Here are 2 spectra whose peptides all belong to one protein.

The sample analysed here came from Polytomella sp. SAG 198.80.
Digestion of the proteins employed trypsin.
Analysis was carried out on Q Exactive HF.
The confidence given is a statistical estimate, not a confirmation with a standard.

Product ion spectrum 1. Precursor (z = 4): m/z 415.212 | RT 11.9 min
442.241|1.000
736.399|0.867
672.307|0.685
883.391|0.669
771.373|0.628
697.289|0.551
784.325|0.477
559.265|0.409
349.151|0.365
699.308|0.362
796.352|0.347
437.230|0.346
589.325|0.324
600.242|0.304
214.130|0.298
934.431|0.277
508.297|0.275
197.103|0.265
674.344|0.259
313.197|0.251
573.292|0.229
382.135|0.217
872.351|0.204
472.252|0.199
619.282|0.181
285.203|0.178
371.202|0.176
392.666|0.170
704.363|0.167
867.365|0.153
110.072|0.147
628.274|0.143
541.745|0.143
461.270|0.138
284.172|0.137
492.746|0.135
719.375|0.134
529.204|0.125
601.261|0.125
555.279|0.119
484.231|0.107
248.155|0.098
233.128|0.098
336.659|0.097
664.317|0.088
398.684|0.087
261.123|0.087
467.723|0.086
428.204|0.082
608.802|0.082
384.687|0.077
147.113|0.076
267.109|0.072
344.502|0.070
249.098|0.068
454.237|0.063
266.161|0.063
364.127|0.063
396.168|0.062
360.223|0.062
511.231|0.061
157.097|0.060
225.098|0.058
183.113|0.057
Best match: GRVEVDEHFQTNVK (99%)
Assignments: b4 (442.241), y6 (736.399), y9^2 (559.265), y7^2 (437.230), y5 (589.325), b2 (214.130), b2-NH3 (197.103), b3 (313.197), int. DEH (382.135), a3 (285.203), imm(H) (110.072), y4 (461.270), y8-H2O^2 (492.746), y6-NH3 (719.375), int. DEHF (529.204), y11-H2O^2 (664.317), y10^2 (608.802), y1 (147.113), int. DEH-H2O (364.127), y3 (360.223)
Probably mixed in: SPFEHADVVTTTSHK [z=4] - y2 (284.172), y3 (371.202), y4 (472.252), y6 (674.344), b7 (784.325), b8 (883.391)

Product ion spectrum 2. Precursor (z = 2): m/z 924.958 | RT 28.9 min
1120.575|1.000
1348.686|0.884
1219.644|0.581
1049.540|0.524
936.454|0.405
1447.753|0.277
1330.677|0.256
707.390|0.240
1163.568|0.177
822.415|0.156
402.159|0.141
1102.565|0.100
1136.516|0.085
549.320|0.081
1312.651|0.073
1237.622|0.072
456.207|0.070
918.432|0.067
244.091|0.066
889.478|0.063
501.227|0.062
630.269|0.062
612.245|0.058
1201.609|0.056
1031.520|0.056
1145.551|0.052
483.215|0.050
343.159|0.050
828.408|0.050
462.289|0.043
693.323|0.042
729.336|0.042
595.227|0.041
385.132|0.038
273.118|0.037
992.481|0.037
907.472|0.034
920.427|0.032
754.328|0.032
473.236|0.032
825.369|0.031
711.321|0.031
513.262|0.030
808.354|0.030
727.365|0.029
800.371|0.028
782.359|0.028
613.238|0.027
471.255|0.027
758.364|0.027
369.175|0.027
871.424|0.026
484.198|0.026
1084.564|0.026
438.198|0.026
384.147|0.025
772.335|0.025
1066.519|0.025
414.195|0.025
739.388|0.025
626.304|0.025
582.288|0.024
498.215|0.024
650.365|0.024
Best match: SANEVEVALNDGTSTTLK (99%)
Assignments: y11 (1120.575), y13 (1348.686), y12 (1219.644), y10 (1049.540), y9 (936.454), y14 (1447.753), y13-H2O (1330.677), y7 (707.390), y8 (822.415), b4 (402.159), y11-H2O (1102.565), y5 (549.320), int. NE (244.091), b5 (501.227), b6 (630.269), b5-H2O (483.215), int. NEV (343.159), y4 (462.289), b7 (729.336), b4-NH3 (385.132), b3 (273.118), b7-H2O (711.321), b8 (800.371), b8-H2O (782.359), b6-NH3 (613.238), b5-NH3 (484.198), b4-H2O (384.147), int. ANEV (414.195), y6 (650.365)

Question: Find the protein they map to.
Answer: Dihydrolipoyl dehydrogenase (PPAR00522_LOCUS5763, A0A6U0UY25, Polytomella parva).

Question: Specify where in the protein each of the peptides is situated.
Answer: SANEVEVALNDGTSTTLK (155-172), GRVEVDEHFQTNVK (330-343).

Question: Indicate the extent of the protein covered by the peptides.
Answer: The coverage comes to 32 of 504 residues, or 6%.